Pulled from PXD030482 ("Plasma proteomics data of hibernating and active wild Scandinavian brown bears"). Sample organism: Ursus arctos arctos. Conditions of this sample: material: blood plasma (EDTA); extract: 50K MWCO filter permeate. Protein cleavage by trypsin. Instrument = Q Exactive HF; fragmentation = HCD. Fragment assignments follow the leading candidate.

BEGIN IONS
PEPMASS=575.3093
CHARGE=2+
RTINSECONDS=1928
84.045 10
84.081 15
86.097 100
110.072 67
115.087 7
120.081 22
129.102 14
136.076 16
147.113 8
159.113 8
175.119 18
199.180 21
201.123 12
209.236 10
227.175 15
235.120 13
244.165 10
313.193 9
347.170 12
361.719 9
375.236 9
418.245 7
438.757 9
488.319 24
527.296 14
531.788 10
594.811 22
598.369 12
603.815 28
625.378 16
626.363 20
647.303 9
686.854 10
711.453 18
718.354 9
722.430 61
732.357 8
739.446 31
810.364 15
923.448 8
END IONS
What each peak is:
* 175.119 = y1
* 375.236 = y3
* 488.319 = y4
* 625.378 = y5
* 313.193 = y5^2
* 722.430 = y6
* 361.719 = y6^2
* 199.180 = LL-CO internal
* 201.123 = LS internal
* 227.175 = LL internal
* 235.120 = PH internal
* 86.097 = L/I immonium
* 110.072 = H immonium
Top hit: GPC[+57.0215]LPHLLSR (very likely)
Modified residues: carbamidomethylation on C3 | Elemental formula: C50H84N16O13S | Theoretical neutral mass: 1148.6124 Da | Mass error: -7.3 ppm | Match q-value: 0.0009 | Neutral mass: 1148.604 Da | Cleavage: one end was not made by the enzyme